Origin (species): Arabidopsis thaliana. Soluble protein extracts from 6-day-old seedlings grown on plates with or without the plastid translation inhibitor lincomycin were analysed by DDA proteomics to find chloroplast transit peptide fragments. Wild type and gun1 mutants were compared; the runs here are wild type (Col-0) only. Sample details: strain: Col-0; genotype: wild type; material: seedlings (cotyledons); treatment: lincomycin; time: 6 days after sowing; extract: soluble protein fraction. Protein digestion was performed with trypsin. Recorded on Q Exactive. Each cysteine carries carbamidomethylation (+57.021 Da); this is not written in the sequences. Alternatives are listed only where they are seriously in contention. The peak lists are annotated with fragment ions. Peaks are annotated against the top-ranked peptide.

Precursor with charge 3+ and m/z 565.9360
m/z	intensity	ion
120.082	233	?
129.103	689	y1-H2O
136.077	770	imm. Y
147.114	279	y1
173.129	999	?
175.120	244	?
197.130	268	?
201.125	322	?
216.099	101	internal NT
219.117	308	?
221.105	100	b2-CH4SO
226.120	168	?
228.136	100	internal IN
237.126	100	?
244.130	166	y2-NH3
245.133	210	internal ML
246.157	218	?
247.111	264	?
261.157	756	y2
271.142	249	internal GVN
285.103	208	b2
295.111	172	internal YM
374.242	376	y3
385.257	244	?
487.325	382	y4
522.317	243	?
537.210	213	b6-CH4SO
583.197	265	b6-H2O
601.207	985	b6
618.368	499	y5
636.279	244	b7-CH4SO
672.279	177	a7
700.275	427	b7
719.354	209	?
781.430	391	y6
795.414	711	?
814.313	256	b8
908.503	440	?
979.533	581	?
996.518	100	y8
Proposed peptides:
* HM(+15.99)DGSGVNTYMLINK (0.99)
Chemical formula: C71H114N20O24S2
Precursor mass error: +6.2 ppm
Explained intensity: 59%
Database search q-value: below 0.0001